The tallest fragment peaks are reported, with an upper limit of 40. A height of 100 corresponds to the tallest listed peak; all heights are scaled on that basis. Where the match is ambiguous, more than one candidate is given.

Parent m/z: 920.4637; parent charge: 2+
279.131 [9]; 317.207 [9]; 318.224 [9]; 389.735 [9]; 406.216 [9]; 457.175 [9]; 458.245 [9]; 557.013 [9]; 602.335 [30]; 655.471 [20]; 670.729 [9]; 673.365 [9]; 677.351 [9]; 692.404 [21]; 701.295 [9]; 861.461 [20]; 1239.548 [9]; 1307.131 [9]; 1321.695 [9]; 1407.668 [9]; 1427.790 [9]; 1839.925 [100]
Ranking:
1. TFALSHGGGGPGQAPVC[Carbamidomethyl]VK	possible, 60%
2. other	possible, 40%
Labelled peaks:
406.216: y3
602.335: y5
673.365: y6
1407.668: y15
1839.925: prec

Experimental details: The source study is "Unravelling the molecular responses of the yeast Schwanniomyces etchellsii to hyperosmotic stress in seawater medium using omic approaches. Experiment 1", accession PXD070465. Sample conditions: organism: Schwanniomyces etchellsii; strain: CECT 11406; material: yeast cells. Protease: trypsin. Instrument used: TripleTOF 6600+.